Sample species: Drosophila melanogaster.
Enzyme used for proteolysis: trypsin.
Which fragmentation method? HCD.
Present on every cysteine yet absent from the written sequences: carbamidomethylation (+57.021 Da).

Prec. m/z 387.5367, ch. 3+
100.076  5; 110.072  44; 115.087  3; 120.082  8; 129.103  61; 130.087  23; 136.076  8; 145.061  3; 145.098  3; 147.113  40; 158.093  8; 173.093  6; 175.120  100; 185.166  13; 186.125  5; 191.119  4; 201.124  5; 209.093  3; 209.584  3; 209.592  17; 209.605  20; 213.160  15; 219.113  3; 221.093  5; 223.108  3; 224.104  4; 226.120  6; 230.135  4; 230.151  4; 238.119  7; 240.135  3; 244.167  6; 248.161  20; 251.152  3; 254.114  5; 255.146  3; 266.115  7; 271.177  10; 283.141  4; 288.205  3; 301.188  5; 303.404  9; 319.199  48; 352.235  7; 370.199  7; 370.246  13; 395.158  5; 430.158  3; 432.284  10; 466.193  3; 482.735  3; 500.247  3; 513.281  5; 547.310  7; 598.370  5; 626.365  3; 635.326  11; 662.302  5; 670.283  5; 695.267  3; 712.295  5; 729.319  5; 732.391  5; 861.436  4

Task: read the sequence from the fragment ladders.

Precursor at m/z 387.5367 and 3+, hence neutral mass 1159.588 Da.

y series, read from the C-terminus, beginning at water plus a proton (19.018):
y1 147.113: +128.095 = K
y2 248.161: +101.048 = T
y3 319.199: +71.038 = A
y4 432.284: +113.085 = L/I
y5 547.310: +115.026 = D
y7 732.391: +185.081 = tentatively A + N, or G + Q, order unknown
y8 861.436: +129.045 = E
Last y ion to MH+: 299.16 = tentatively L/I + W, order unknown

b-ion series, N-terminus onward, starting at 1.007 (a proton):
b? 500.247: +499.240 = an unread stretch
b? 729.319: +229.072 = tentatively D + N, order unknown

Given the precursor mass, the b ion at 500.247 and the y ion at 732.391 break bonds that are 71.04 apart: A
Given the precursor mass, the b ion at 500.247 and the y ion at 547.310 break bonds that are 114.05 apart: N

What the steps support is <299.16>EANDLATK; they leave the rest open. L = Leu or Ile.

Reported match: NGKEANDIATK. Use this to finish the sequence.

299.16 Da is NGK, whose residues add up to 299.159.
Peptide mass: 1159.583 Da (calculated).

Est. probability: 0.99
Explained peaks:
y1-18 129.10
y1-17 130.09
y1 147.11
y2-18 230.15
y2 248.16
b3-17 283.14
y3-18 301.19
y3 319.20
int EAND 430.16
y4 432.28
b5 500.25
y5 547.31
b7-17 712.30
b7 729.32
y7 732.39
y8 861.44